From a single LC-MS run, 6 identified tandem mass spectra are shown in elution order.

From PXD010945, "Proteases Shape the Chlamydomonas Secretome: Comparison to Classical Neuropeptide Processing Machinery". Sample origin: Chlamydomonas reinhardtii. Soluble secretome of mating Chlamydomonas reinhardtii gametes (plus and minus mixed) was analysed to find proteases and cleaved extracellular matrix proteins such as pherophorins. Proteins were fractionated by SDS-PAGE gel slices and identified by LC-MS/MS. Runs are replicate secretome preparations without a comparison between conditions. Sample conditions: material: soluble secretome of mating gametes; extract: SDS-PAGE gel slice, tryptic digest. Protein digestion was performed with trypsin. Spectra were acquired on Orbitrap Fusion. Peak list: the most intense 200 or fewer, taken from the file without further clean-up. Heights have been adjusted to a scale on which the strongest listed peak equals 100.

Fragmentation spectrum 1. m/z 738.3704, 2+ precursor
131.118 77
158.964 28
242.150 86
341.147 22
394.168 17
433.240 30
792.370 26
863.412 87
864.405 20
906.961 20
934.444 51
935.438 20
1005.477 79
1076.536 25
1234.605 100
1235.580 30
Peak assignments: y5 = 433.24 | y8 = 792.37 | y9 = 863.41 | y10 = 934.44 | y11 = 1005.48 | y12 = 1076.54 | y14 = 1234.61 | b2 = 242.15
Ranking:
1. LQGTAAAATEEGGTAK (90%)
Modified residues: none | Elemental formula: C60H102N18O25 | Monoisotopic mass: 1474.7264 Da | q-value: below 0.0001 | Source protein: DUF7798 domain-containing protein (CHLRE_06g302850v5, A0A2K3DR72)

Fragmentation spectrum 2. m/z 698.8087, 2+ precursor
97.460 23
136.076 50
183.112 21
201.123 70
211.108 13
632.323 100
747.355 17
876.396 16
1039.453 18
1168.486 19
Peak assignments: y6 = 632.32 | y7 = 747.36 | y8 = 876.40 | y9 = 1039.45 | y10 = 1168.49 | b2-H2O = 211.11 | a2 = 201.12 | Y immonium = 136.08
Ranking:
1. EVEYEDPTTGEK (90%)
Modified residues: none | Elemental formula: C59H89N13O26 | Monoisotopic mass: 1395.6042 Da | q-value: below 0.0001 | Source protein: Uncharacterized protein (CHLRE_10g423800v5, A8ICD8)

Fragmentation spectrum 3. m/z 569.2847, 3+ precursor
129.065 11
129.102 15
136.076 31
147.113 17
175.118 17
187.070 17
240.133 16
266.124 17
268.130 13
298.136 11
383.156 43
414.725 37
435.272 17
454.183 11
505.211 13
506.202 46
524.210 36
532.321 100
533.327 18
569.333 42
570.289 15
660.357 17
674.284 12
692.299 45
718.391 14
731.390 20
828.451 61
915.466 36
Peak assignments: y1 = 147.11 | y6 = 660.36 | y7 = 731.39 | y8 = 828.45 | y8++ = 414.73 | y9 = 915.47 | b5 = 524.21 | b7 = 692.30 | y1-H2O = 129.10 | b5-H2O = 506.20 | b7-H2O = 674.28 | GA internal = 129.07 | EG internal = 187.07 | APA internal = 240.13
Ranking:
1. EHEGAPAVSPAELEAAK (90%)
Modified residues: none | Elemental formula: C73H116N20O27 | Monoisotopic mass: 1704.8319 Da | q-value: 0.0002 | Source protein: asparagine--tRNA ligase (CHLRE_03g193800v5, A0A2K3DYJ4)

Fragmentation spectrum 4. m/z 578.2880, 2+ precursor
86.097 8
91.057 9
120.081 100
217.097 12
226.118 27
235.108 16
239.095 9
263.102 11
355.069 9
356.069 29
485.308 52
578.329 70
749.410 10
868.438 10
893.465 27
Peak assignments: y4 = 485.31 | y6 = 749.41 | y8 = 893.47 | b2 = 263.10 | a2 = 235.11 | PQ internal = 226.12 | L/I immonium = 86.10 | F immonium = 120.08
Ranking:
1. FDGSYTPQLK (90%)
Modified residues: none | Elemental formula: C53H78N12O17 | Monoisotopic mass: 1154.5608 Da | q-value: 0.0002 | Source protein: Exportin-T (CHLRE_12g496200v5, A0A2K3D3L2)

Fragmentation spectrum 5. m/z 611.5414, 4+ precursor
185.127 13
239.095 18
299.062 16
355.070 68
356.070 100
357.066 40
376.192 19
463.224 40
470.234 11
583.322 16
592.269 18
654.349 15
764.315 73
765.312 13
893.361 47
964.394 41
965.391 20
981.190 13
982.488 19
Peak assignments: y4 = 376.19 | y5 = 463.22 | y6 = 592.27 | y8 = 764.32 | y9 = 893.36 | y10 = 964.39 | b2 = 185.13 | b7 = 583.32 | b8 = 654.35 | b12 = 982.49 | y8 M+1 = 765.31 | y10 M+1 = 965.39
Ranking:
1. LAAAAGQAAAGEVAAAGQAEGDESGGSR (90%)
Modified residues: none | Elemental formula: C97H159N33O41 | Monoisotopic mass: 2442.1371 Da | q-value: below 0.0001 | Source protein: SnoaL-like domain-containing protein (CHLRE_11g478100v5, A8J728)

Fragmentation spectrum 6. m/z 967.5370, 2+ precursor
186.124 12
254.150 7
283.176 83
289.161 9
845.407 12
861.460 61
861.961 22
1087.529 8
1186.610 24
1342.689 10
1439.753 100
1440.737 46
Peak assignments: y3 = 289.16 | y9 = 845.41 | y11 = 1087.53 | y12 = 1186.61 | y14 = 1342.69 | y15 = 1439.75 | y18++ = 861.46 | GK internal = 186.12 | PGV internal = 254.15 | PGK internal = 283.18 | y18++ M+1 = 861.96
Ranking:
1. VIPGKPGVVEIAAIEGDGGR (90%)
Modified residues: none | Elemental formula: C85H144N24O27 | Monoisotopic mass: 1933.0633 Da | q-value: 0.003 | Source protein: Homoserine kinase (CHLRE_02g082250v5, A8I826)